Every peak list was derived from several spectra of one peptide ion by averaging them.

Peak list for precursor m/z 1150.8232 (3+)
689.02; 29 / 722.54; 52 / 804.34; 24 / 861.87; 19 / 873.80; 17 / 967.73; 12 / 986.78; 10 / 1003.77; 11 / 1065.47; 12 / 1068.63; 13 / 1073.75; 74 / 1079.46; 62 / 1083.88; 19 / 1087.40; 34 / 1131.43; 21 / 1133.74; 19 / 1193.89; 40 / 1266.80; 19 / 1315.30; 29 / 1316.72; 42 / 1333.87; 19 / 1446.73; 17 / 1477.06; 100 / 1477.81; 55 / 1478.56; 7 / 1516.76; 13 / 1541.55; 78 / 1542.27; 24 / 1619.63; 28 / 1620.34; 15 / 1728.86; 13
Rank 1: [Dimethyl]-SLAT[Phospho]PLINENHDISDDDES[Phospho]DDEDFFK[Dimethyl]PK[Dimethyl] (0.45); else [Dimethyl]-SLATPLINENHDIS[Phospho]DDDES[Phospho]DDEDFFK[Dimethyl]PK[Dimethyl] (0.15); else [Dimethyl]-S[Phospho]LATPLINENHDISDDDES[Phospho]DDEDFFK[Dimethyl]PK[Dimethyl] (0.15); else [Dimethyl]-SLAT[Phospho]PLINENHDIS[Phospho]DDDESDDEDFFK[Dimethyl]PK[Dimethyl] (0.10)
Ion assignments, assuming the first:
722.54  y5+
804.34  b7+ or y12++
861.87  y13++
873.80  b16-H3PO4++
1315.30  y21-H2O++
1541.55  b26-H3PO4++
1619.63  y27-H3PO4++
1728.86  b15+

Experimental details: Sample source (organism): Arabidopsis thaliana. Peptide fragmentation: CID. Fragment masses are of low resolution, good to about 0.5 m/z.